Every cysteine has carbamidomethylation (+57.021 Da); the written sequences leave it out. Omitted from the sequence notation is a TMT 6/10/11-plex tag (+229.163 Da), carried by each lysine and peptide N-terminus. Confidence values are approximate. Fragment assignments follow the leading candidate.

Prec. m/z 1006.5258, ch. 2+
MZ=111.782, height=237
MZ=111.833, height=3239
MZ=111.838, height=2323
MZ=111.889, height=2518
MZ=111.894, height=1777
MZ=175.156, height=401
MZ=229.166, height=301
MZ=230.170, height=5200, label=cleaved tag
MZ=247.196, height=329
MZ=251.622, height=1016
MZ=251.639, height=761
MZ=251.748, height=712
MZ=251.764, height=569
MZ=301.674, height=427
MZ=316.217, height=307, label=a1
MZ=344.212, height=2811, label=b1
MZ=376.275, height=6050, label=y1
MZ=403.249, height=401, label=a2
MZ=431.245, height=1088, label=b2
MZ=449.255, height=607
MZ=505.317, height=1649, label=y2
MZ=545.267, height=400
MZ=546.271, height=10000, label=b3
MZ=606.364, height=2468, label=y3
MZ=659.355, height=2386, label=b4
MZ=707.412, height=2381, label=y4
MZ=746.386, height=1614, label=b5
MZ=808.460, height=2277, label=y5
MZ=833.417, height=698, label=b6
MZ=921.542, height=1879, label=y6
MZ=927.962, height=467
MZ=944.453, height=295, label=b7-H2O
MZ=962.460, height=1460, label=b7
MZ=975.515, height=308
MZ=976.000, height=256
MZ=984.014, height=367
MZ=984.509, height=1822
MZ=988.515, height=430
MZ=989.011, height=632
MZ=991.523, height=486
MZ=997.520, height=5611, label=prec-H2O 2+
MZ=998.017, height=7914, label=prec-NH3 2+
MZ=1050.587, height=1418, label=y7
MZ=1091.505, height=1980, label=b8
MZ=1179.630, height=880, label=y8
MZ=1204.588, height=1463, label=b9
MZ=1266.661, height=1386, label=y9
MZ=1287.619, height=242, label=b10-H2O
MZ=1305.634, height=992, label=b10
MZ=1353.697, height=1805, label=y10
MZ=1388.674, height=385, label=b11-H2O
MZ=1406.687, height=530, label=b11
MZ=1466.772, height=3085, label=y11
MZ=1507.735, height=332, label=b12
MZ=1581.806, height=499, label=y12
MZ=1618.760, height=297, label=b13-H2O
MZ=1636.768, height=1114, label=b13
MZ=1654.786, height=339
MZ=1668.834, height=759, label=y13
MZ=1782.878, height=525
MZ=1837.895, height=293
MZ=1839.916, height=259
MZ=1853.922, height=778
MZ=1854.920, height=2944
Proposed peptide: NSDLSSEELTTTEK
Estimated confidence: 99%
Lower-ranked matches: none in contention
Chemical formula: C78[13C]8H144N18[15N]2O34
Matched intensity: 74%
Bonds covered: 13 of 13
Stretches of unproven order: none

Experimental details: Species: Oceanidesulfovibrio marinus. Sample conditions: run type: fraction series; strain: CS1; material: cells. The peptides result from digestion with trypsin. Precursors were fragmented using HCD; instrument: Q Exactive Plus.